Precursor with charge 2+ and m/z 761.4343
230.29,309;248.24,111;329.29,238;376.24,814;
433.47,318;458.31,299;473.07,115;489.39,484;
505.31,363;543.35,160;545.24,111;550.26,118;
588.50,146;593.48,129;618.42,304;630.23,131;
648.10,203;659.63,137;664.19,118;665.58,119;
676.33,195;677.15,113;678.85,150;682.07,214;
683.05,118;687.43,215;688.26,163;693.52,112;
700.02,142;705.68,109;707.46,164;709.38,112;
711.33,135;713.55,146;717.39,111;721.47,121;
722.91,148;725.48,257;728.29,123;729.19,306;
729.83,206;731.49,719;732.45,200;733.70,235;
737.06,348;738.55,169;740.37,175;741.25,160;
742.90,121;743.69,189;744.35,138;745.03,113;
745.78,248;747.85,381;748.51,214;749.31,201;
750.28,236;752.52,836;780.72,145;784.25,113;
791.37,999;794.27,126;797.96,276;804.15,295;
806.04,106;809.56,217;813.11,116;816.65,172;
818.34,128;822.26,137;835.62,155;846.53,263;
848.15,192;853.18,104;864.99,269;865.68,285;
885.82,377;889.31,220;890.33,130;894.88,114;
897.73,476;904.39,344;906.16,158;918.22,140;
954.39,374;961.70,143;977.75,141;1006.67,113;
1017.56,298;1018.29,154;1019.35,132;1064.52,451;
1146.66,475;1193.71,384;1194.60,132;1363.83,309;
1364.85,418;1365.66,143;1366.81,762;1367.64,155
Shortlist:
1) (+229.16)-VESMDLIEK(+229.16): 99%
Modifications: a TMT 6/10/11-plex tag on the N-terminus and a TMT 6/10/11-plex tag on K9
Calculated monoisotopic mass: 1520.8526 Da
Mass error: +1.0 ppm
Bonds covered: 8 of 8
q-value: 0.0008
Measured neutral mass: 1520.854 Da
Fragment matches: y1 +K(+229.16) (376.24) | y2 +E (505.31) | y3 +I (618.42) | y4 +L (731.49) | y5 +D (846.53) | y6(2+) +M (489.39) | y7 +S (1064.52) | y8 +E (1193.71) | b1 +(+229.16)-V (329.29) | b2 +E (458.31) | b3 +S (545.24) | b4 +M (676.33) | b5 +D (791.37) | b6 +L (904.39) | b7 +I (1017.56) | b8 +E (1146.66) | precursor-H2O(2+) (752.52) | b4 isotope (677.15) | y4 isotope (732.45) | y8 isotope (1194.60)

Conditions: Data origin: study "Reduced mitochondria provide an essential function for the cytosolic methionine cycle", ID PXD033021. The biological source of the sample is Paratrimastix pyriformis. Conditions of this sample: material: cells; tmt channels: differential centrifugation subcellular fractions (LOPIT). Proteolysis was carried out with trypsin. Peptides were fragmented with CID and the spectra were recorded on Orbitrap Fusion. Fragment masses are of low resolution, good to about 0.5 m/z.